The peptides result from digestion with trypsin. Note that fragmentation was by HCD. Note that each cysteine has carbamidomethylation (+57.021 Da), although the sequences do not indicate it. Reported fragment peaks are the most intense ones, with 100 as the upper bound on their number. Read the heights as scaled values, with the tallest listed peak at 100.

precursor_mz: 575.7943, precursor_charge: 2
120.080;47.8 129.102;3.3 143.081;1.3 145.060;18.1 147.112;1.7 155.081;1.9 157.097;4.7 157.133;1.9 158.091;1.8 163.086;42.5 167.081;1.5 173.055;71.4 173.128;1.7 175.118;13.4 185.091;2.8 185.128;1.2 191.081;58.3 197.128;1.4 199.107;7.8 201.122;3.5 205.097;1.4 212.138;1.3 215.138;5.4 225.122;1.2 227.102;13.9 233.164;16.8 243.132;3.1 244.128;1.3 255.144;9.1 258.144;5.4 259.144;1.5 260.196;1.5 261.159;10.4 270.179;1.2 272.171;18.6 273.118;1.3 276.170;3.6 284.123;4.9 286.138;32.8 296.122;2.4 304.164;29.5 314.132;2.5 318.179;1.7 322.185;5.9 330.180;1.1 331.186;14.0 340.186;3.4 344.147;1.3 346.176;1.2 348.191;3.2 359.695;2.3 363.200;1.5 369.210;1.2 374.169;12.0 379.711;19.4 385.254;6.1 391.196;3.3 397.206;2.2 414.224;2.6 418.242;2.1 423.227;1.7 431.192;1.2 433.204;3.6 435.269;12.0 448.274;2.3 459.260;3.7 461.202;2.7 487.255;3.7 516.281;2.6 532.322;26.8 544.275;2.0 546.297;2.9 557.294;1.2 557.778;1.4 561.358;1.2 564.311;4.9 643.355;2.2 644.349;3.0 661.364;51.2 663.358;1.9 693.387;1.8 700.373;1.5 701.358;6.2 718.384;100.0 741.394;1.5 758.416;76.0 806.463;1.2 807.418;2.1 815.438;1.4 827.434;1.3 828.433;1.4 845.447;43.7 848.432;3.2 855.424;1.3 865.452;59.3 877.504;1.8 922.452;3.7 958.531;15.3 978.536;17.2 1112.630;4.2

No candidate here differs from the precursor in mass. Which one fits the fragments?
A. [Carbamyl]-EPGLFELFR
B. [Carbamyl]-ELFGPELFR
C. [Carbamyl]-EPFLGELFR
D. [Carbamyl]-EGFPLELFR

B, namely [Carbamyl]-ELFGPELFR. Matched b and y ions by option: 6 for A, 13 for B, 6 for C and 6 for D.

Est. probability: 0.99
Annotation: 120.080 is F immonium | 145.060 is a1+ | 155.081 is GP internal | 158.091 is y1-NH3+ | 173.055 is b1+ | 175.118 is y1+ | 199.107 is PE-CO internal | 205.097 is FG internal | 215.138 is EL-CO internal | 225.122 is EL-H2O internal | 227.102 is PE internal | 233.164 is LF-CO internal | 243.132 is EL internal | 258.144 is a2+ | 261.159 is LF internal | 284.123 is GPE internal | 286.138 is b2+ | 318.179 is LFG internal | 322.185 is y2+ | 331.186 is y5++ | 340.186 is PEL internal | 359.695 is y6++ | 397.206 is GPEL internal | 418.242 is y3-NH3+ | 431.192 is FGPE internal | 433.204 is b3+ | 435.269 is y3+ | 487.255 is PELF internal | 546.297 is y4-H2O+ | 564.311 is y4+ | 643.355 is y5-H2O+ | 661.364 is y5+ | 700.373 is y6-H2O+ | 701.358 is y6-NH3+ | 718.384 is y6+ | 848.432 is y7-NH3+ | 865.452 is y7+ | 978.536 is y8+